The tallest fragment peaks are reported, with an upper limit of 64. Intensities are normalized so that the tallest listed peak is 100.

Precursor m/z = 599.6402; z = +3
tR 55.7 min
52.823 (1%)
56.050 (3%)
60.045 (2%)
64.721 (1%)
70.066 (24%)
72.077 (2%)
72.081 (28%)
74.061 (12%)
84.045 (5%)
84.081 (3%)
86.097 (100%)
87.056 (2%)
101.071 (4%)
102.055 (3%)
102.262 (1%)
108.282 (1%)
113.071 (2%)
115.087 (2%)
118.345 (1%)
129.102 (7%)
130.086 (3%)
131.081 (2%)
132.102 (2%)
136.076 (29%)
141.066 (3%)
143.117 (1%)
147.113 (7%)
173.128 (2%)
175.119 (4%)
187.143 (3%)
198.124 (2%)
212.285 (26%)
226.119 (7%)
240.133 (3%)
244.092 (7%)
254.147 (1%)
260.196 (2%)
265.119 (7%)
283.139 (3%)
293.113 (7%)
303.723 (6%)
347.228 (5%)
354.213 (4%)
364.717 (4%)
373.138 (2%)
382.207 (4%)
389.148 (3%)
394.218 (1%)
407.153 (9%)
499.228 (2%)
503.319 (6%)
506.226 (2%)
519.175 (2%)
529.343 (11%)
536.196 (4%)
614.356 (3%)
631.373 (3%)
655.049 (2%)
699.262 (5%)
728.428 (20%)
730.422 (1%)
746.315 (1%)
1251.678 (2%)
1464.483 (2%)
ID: YENEYVGTLPQGVSLK
Match confidence: 99%
Modified residues: none | Molecular formula: C81H125N19O27 | Calculated mass: 1795.8992 Da | Mass error: -0.3 ppm | Neutral mass: 1795.899 Da | Residues the ladder does not order: Y1-E2, V6-L9, G12-V13
Explained peaks:
y1+: 147.113
y1++: 74.061
y2+: 260.196
y3+: 347.228
y5+: 503.319
y6+: 631.373
y7+: 728.428
y7++: 364.717
b2+: 293.113
b3+: 407.153
b4+: 536.196
b5+: 699.262
y1-H2O+: 129.102
y1-NH3+: 130.086
y6-NH3+: 614.356
b3-H2O+: 389.148
b4-NH3+: 519.175
a2+: 265.119
int(PQ-CO): 198.124
int(PQ): 226.119
int(EN): 244.092
int(PQG): 283.139
int(ENE): 373.138
int(PQGV): 382.207
int(NEYV): 506.226
imm(S): 60.045
imm(P): 70.066
imm(V): 72.081
imm(E-H2O): 84.045
imm(K-NH3): 84.081
imm(L/I): 86.097
imm(N): 87.056
imm(Q): 101.071
imm(E): 102.055
imm(Y): 136.076

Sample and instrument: The material is from Fructobacillus tropaeoli. The study examines how the lactic acid bacterium Fructobacillus tropaeoli CRL 2034 makes selenoproteins. Cells were grown with 0 or 5 ppm selenium, and their cell-free extracts were separated by size-exclusion chromatography with selenium detection by ICP-MS. The main selenium peak was then digested and analysed by shotgun proteomics. Conditions of this sample: strain: CRL 2034; material: cell-free extract; medium: MRSf; time: 24 h growth; extract: size-exclusion chromatography selenium peak fraction, trypsin digest. Digestion was done with trypsin. Peptides were fragmented with HCD and the spectra were recorded on Q Exactive HF.